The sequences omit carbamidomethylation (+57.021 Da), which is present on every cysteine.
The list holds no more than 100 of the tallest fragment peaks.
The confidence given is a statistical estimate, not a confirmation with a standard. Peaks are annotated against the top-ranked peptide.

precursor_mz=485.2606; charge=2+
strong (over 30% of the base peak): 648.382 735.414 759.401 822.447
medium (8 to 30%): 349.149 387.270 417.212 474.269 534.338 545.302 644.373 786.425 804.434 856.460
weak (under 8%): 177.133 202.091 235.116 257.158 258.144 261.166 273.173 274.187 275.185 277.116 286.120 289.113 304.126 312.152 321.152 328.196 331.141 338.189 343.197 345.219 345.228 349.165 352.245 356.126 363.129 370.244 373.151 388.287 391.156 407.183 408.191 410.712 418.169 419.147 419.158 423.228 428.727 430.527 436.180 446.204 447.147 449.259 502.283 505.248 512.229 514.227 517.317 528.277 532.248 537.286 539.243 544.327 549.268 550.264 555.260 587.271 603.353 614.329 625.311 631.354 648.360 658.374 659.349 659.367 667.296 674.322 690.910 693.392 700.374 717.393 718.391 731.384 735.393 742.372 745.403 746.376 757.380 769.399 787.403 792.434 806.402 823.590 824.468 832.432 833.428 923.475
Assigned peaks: 822.45: y7, 735.41: y6, 648.38: y5, 534.34: y4, 804.43: y7-H2O, 387.27: y3, 349.15: internal SNF, 474.27: internal NFLV, 631.35: y5-NH3, 304.13: b3-H2O, 718.39: y6-NH3, 274.19: y2, 370.24: y3-NH3, 717.39: y6-H2O, 289.11: internal SSN, 257.16: y2-NH3, 418.17: b4-H2O, 517.32: y4-NH3, 419.16: b4-NH3, 331.14: internal SNF-H2O, 436.18: b4
Putative peptide: FSSNFLVR
Chance of being right: 0.99
Molecular formula: C45H68N12O12 | Error: -1.4 ppm | Explained intensity: 53% | Cleavages seen: 6 of 7 | Taxon: Schizosaccharomyces pombe | Neutral mass: 968.507 Da | Stretches of unproven order: V7-R8

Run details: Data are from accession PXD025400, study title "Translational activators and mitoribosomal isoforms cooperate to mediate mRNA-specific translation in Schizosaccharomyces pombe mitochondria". Source organism: Schizosaccharomyces pombe 927. Conditions of this sample: material: mitochondria; extract: anti-cMyc immunoprecipitate. Protease: trypsin. What were the spectra measured on? timsTOF Pro.